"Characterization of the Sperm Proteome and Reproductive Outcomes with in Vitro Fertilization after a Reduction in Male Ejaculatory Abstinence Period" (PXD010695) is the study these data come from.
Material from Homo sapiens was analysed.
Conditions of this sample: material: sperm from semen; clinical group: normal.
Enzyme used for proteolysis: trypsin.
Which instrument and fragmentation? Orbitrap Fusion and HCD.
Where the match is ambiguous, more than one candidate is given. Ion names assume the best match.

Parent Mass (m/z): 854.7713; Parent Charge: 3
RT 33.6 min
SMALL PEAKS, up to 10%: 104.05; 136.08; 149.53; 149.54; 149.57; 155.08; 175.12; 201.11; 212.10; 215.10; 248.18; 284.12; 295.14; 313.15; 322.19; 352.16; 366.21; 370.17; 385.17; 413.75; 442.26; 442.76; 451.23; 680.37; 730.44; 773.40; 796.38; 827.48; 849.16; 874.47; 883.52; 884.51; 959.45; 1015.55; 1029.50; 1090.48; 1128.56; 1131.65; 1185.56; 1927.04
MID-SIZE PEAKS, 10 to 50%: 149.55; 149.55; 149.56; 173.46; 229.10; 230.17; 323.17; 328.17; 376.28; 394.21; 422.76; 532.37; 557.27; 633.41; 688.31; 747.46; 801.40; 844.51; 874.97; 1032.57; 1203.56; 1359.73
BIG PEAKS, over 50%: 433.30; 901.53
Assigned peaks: 376.28: y1 +K[TMT6plex], 433.30: y2 +G, 532.37: y3 +V, 633.41: y4 +T, 747.46: y5 +N, 844.51: y6 +P, 422.76: y6^2+, 901.53: y7 +G, 1032.57: y8 +M, 1131.65: y9 +V, 1359.73: y11 +PM, 680.37: y11^2+, 215.10: b2 +VD, 796.38: b9, 959.45: b10 +Y, 1090.48: b11 +M, 1203.56: b12 +L, 730.44: y5-NH3, 827.48: y6-NH3, 413.75: y6-H2O^2+, 883.52: y7-H2O, 884.51: y7-NH3, 442.26: y7-H2O^2+, 442.76: y7-NH3^2+, 284.12: b3-H2O, 385.17: b4-H2O, 1185.56: b12-H2O, 155.08: int PG, 201.11: int PM-CO, 212.10: int PN, 229.10: int PM, 295.14: int PNT-H2O, 313.15: int PNT, 323.17: int PGPA, 328.17: int PMV, 370.17: int GPNT, 394.21: int PGPAA, 557.27: int PGPAAY, 104.05: imm M, 136.08: imm Y, 230.17: tag ion
Best match: VDSTPGPAAYMLPMVMGPNTVGK[TMT6plex], near certain, 99%
Elemental formula: C110[13C]4H185N26[15N]O33S3 | Calculated mass: 2561.2895 Da | Mass error: +1.0 ppm | Matched intensity: 74% | From protein: Ciliary microtubule associated protein 1A (CIMAP1A, Q96PU9) | Organism: Homo sapiens | Measured neutral mass: 2561.292 Da